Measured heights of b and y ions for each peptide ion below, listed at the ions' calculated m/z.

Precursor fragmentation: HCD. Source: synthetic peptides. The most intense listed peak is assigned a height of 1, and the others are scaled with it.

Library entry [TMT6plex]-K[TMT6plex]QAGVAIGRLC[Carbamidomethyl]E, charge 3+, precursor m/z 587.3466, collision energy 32
[
	148.0604 : 0.03 (y1)
	294.2177 : 0.06 (b1 2+)
	308.0911 : 0.06 (y2)
	358.2470 : 0.08 (b2 2+)
	393.7655 : 0.09 (b3 2+)
	422.2763 : 0.10 (b4 2+)
	471.8105 : 0.10 (b5 2+)
	507.3290 : 0.16 (b6 2+)
	563.8711 : 0.06 (b7 2+)
	587.4281 : 1.00 (b1)
	592.3818 : 0.04 (b8 2+)
	634.2977 : 0.03 (y5)
	747.3818 : 0.03 (y6)
	818.4189 : 0.07 (y7)
	917.4873 : 0.01 (y8)
	974.5088 : 0.05 (y9)
	1045.5459 : 0.02 (y10)
	1173.6045 : 0.03 (y11)
]

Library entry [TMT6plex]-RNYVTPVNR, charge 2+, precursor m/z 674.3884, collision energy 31
[
	175.1190 : 0.93 (y1)
	386.2713 : 0.34 (b1)
	485.2831 : 0.18 (y4)
	500.3142 : 0.12 (b2)
	530.3110 : 0.19 (b7 2+)
	762.4460 : 0.16 (b4)
	848.4625 : 0.25 (y7)
	863.4937 : 0.20 (b5)
	962.5054 : 0.86 (y8)
	1059.6149 : 0.14 (b7)
	1173.6577 : 1.00 (b8)
]

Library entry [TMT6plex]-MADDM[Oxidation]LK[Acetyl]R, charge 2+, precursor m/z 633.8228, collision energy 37
[
	175.1190 : 0.57 (y1)
	345.2245 : 0.08 (y2)
	361.2107 : 0.31 (b1)
	432.2478 : 0.14 (b2)
	458.3085 : 0.09 (y3)
	547.2748 : 0.64 (b3)
	605.3439 : 0.16 (y4)
	662.3017 : 1.00 (b4)
	720.3709 : 0.09 (y5)
	809.3371 : 0.13 (b5)
	906.4349 : 0.05 (y7)
	922.4211 : 0.10 (b6)
	1092.5267 : 0.06 (b7)
]

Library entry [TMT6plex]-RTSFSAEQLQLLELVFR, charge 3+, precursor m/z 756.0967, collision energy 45
[
	175.1190 : 0.87 (y1)
	193.6393 : 0.04 (b1 2+)
	244.1631 : 0.03 (b2 2+)
	287.6791 : 0.06 (b3 2+)
	322.1874 : 0.31 (y2)
	361.2133 : 0.08 (b4 2+)
	386.2713 : 0.15 (b1)
	404.7294 : 0.43 (b5 2+)
	421.2558 : 0.25 (y3)
	440.2479 : 0.35 (b6 2+)
	487.3190 : 0.03 (b2)
	504.7692 : 1.00 (b7 2+)
	534.3398 : 0.65 (y4)
	568.7985 : 0.98 (b8 2+)
	574.3510 : 0.05 (b3)
	625.3406 : 0.20 (b9 2+)
	663.3824 : 0.48 (y5)
	689.3698 : 0.25 (b10 2+)
	721.4194 : 0.08 (b4)
	745.9119 : 0.05 (b11 2+)
	776.4665 : 0.65 (y6)
	808.4515 : 0.26 (b5)
	879.4886 : 0.27 (b6)
	889.5505 : 0.53 (y7)
	1008.5312 : 0.87 (b7)
	1017.6091 : 0.36 (y8)
	1130.6932 : 0.19 (y9)
	1136.5897 : 0.34 (b8)
	1249.6738 : 0.07 (b9)
	1258.7518 : 0.05 (y10)
	1377.7324 : 0.04 (b10)
	1387.7944 : 0.02 (y11)
	1458.8315 : 0.01 (y12)
]

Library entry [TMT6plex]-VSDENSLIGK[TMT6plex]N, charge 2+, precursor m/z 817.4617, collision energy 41
[
	329.2386 : 0.55 (b1)
	416.2707 : 0.21 (b2)
	490.3187 : 0.17 (y2)
	531.2976 : 1.00 (b3)
	547.3401 : 0.80 (y3)
	660.3402 : 0.25 (b4)
	660.4242 : 0.24 (y4)
	751.4349 : 0.09 (b10 2+)
	773.5082 : 0.12 (y5)
	774.3831 : 0.42 (b5)
	860.5403 : 0.10 (y6)
	861.4152 : 0.69 (b6)
	974.4992 : 0.45 (b7)
	1087.5833 : 0.27 (b8)
	1103.6259 : 0.08 (y8)
	1144.6047 : 0.10 (b9)
	1218.6527 : 0.03 (y9)
	1305.6848 : 0.10 (y10)
]

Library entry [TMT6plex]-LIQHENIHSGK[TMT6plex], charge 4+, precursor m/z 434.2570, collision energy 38
[
	329.1977 : 0.17 (y4 2+)
	343.2543 : 0.63 (b1)
	361.2315 : 0.19 (b4 2+)
	376.2757 : 0.23 (y1)
	425.7528 : 0.41 (b5 2+)
	433.2972 : 0.72 (y2)
	456.3383 : 0.62 (b2)
	482.7743 : 0.63 (b6 2+)
	507.2825 : 0.05 (y7 2+)
	520.3292 : 1.00 (y3)
	539.3163 : 0.06 (b7 2+)
	575.8120 : 0.04 (y8 2+)
	584.3969 : 0.60 (b3)
	657.3881 : 0.16 (y4)
	721.4558 : 0.04 (b4)
	770.4722 : 0.04 (y5)
	964.5413 : 0.04 (b6)
]

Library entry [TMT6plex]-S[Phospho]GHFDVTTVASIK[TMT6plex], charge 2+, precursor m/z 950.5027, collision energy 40
[
	376.2757 : 1.00 (y1)
	397.1686 : 0.11 (b1)
	454.1900 : 0.02 (b2)
	476.7100 : 0.04 (b6 2+)
	489.3598 : 0.26 (y2)
	576.3918 : 0.46 (y3)
	591.2490 : 0.06 (b3)
	647.4290 : 0.46 (y4)
	746.4974 : 0.16 (y5)
	847.5450 : 0.16 (y6)
	853.3443 : 0.06 (b5)
	948.5927 : 0.21 (y7)
	1047.6611 : 0.14 (y8)
	1162.6881 : 0.09 (y9)
	1309.7565 : 0.06 (y10)
]

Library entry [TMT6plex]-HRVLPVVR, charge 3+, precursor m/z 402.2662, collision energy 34
[
	175.1190 : 1.00 (y1)
	184.1182 : 0.02 (b1 2+)
	235.6579 : 0.23 (y4 2+)
	262.1688 : 0.36 (b2 2+)
	274.1874 : 0.09 (y2)
	367.2291 : 0.07 (b1)
	368.2450 : 0.39 (b4 2+)
	373.2558 : 0.08 (y3)
	416.7714 : 0.29 (b5 2+)
	419.7847 : 0.08 (y7 2+)
	466.3056 : 0.82 (b6 2+)
	470.3085 : 0.99 (y4)
	515.8398 : 0.30 (b7 2+)
	583.3926 : 0.23 (y5)
	682.4610 : 0.16 (y6)
	735.4827 : 0.03 (b4)
	931.6039 : 0.03 (b6)
]